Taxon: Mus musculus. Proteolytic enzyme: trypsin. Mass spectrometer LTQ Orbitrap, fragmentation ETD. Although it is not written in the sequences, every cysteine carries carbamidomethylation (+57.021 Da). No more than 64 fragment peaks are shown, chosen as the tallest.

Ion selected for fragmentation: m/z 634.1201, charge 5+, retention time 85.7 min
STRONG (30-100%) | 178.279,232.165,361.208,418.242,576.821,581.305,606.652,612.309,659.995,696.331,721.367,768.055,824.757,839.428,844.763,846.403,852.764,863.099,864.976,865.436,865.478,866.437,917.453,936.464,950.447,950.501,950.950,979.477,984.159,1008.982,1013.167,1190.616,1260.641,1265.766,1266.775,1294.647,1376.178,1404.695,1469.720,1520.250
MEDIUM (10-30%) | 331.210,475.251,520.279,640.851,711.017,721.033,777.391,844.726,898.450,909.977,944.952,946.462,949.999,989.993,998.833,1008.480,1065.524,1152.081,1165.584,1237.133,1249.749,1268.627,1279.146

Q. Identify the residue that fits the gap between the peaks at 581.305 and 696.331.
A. Gap of 115.026 observed, consistent with residue mass 115.027 for aspartate (D).

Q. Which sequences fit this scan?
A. ITENHQVSIIAGRPM(+15.99)HCQVPGIDYSLSK (very strong)

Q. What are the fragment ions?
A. 331.210 z3+, 418.242 z4+, 581.305 z5+, 696.331 z6+, 866.437 z8+, 1190.616 z11+, 1008.480 z18++, 852.764 z23+++, 898.450 z24+++, 936.464 z25+++, 979.477 z26+++, 232.165 c2+, 361.208 c3+, 475.251 c4+, 612.309 c5+, 839.428 c7+, 520.279 c9++, 576.821 c10++, 640.851 c12++, 606.652 c16+++, 659.995 c17+++, 768.055 c20+++, 824.757 c22+++, 863.099 c23+++, 917.453 c24+++, 946.462 c25+++, 984.159 c26+++, 1013.167 c27+++, 1008.982 z18++ 13C

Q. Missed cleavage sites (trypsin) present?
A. There are none.